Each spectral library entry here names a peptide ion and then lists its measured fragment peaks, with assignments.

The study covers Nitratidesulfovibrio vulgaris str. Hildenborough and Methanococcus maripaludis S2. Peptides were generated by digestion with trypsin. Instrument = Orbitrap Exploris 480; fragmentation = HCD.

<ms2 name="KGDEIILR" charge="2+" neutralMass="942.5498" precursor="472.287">
<mass>101.11 104.05 110.07 120.08 129.10 130.09 136.08 141.10 147.11 158.09 169.10 175.09 175.12 183.15 186.12 199.11 199.18 200.14 211.15 242.19 244.17 246.18 271.18 283.14 284.16 288.20 301.15 311.14 371.75 401.29 407.27 413.17 415.19 431.74 454.28 455.26 463.28 463.77 476.23 514.37 516.29 518.33 540.29 543.28 604.29 631.42 632.42 643.42 656.37 669.33 672.38 715.45 718.41 733.33 742.50 758.44 769.45 782.41 795.48 813.53 815.46 825.44 846.41 847.45</mass>
<ab>32 39 19 162 508 36 111 19 54 27 27 41 167 113 33 21 26 22 43 20 36 98 32 76 35 31 36 26 26 84 25 27 36 27 48 83 58 442 25 122 38 26 35 30 53 51 85 192 37 84 34 35 33 77 108 193 21 35 38 64 1000 44 28 31</ab>
<annotation>"a1" "" "" "" "" "" "" "" "" "y1-NH3" "b2-NH3" "" "y1" "" "b2" "" "" "" "" "" "" "" "y2-NH3" "b3-H2O" "" "y2" "b3" "" "" "y3" "" "b4-NH3" "GDEI internal" "" "" "" "precursor-H2O^2+" "precursor-NH3^2+" "" "y4" "" "" "" "b5" "" "" "" "y5" "b6" "" "" "" "" "" "" "y6" "b7" "" "" "" "y7" "" "" ""</annotation>
</ms2>
Posterior probability: 99%